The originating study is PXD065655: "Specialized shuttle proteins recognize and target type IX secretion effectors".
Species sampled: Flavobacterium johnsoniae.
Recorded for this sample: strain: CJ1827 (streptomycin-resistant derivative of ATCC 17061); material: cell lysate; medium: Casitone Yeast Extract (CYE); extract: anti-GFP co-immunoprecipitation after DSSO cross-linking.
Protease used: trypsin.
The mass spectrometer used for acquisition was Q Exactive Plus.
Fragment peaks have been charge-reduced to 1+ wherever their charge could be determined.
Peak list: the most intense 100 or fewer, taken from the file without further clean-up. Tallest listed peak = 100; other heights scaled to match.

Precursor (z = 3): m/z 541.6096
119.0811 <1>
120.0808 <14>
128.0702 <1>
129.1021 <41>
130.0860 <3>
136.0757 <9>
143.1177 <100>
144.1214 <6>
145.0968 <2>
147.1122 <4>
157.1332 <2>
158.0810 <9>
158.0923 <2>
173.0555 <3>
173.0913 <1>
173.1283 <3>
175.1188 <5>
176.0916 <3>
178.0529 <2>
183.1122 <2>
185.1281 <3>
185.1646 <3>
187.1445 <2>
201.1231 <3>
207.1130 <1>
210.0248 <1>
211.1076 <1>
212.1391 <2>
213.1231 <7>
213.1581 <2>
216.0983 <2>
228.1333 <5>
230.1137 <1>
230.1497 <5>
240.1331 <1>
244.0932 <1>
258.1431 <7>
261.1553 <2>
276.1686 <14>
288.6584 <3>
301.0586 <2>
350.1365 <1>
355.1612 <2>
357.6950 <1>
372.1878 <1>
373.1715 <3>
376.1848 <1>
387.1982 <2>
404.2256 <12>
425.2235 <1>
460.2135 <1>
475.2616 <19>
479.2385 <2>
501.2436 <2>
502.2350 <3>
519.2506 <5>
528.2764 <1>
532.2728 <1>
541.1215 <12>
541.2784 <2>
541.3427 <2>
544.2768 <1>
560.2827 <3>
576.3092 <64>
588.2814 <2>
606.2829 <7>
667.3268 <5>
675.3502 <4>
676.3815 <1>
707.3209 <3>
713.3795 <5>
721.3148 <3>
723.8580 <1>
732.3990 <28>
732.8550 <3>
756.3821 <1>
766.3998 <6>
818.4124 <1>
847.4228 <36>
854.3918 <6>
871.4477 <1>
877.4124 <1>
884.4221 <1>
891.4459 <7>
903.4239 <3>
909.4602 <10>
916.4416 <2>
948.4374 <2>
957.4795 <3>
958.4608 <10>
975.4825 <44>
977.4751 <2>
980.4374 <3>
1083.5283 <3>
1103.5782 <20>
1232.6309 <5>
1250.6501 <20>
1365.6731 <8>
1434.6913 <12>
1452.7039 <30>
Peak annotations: 175.12 y1 +R, 276.17 y2 +T, 404.23 y3 +Q, 475.26 y4 +A, 576.31 y5 +T, 288.66 y5^2+, 732.40 y7 +GV, 847.42 y8 +D, 975.48 y9 +Q, 1103.58 y10 +K, 1250.65 y11 +F, 1365.67 y12 +D, 1452.70 y13 +S, 258.14 b2 +[Carbamidomethyl]-IS, 373.17 b3 +D, 948.44 b8, 158.09 y1-17, 387.20 y3-17, 357.70 y7-18^2+, 957.48 y9-18, 958.46 y9-17, 479.24 y9-18^2+, 1232.63 y11-18, 1434.69 y13-18, 240.13 b2-18, 355.16 b3-18, 143.12 a1, 230.15 a2, 145.10 int TA-28, 173.06 int DG, 173.09 int TA, 173.13 int VT-28, 183.11 int VT-18, 201.12 int VT, 216.10 int QD-28, 230.11 int QT, 244.09 int QD, 350.14 int SDF, 372.19 int KQD, 120.08 imm(F), 144.12 a1 isotope
Candidate peptides: {"[Carbamidomethyl]-ISDFKQDGVTAQTR": 0.80, "none of these": 0.20}